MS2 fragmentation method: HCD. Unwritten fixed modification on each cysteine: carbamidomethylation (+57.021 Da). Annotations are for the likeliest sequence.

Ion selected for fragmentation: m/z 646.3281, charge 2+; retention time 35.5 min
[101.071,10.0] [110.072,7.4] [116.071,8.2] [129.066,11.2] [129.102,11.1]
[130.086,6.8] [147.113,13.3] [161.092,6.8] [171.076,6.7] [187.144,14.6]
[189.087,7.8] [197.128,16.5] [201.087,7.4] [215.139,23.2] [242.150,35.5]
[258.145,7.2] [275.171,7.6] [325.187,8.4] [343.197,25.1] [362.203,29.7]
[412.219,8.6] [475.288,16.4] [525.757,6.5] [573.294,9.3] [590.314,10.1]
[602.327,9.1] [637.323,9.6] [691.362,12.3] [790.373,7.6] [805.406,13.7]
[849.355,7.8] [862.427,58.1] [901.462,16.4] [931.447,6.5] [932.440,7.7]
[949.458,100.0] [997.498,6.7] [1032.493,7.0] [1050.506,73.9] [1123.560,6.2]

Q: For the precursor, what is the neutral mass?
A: From (m/z − 1.00728) × 2 we get 1290.642 Da.

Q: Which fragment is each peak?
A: 147.113 y1+ +K, 275.171 y2+ +Q, 362.203 y3+ +S, 475.288 y4+ +L, 590.314 y5+ +D, 691.362 y6+ +T, 805.406 y7+ +N, 862.427 y8+ +G, 949.458 y9+ +S, 1050.506 y10+ +T, 525.757 y10++, 129.066 b2+ +GA, 242.150 b3+ +L, 343.197 b4+ +T, 129.102 y1-H2O+, 130.086 y1-NH3+, 258.145 y2-NH3+, 573.294 y5-NH3+, 931.447 y9-H2O+, 932.440 y9-NH3+, 1032.493 y10-H2O+, 325.187 b4-H2O+, 412.219 b5-H2O+, 101.071 a2+, 637.323 precursor-H2O++, 161.092 int TS-CO, 171.076 int TS-H2O, 187.144 int LT-CO, 189.087 int TS, 197.128 int LT-H2O, 215.139 int LT

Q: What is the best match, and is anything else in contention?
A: GALTSGNTDLSQK
Probability correct: 0.99

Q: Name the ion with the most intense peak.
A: It is y9+ at m/z 949.458: the last 9 residues (SGNTDLSQK), charge 1+.

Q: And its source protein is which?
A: Calcium-activated chloride channel regulator 4 (CLCA4, Q14CN2), residues 474 to 486.

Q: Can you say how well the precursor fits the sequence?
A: From the calculated m/z, 646.3281, an error of +0.1 ppm follows.

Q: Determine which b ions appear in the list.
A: b2, b3 and b4.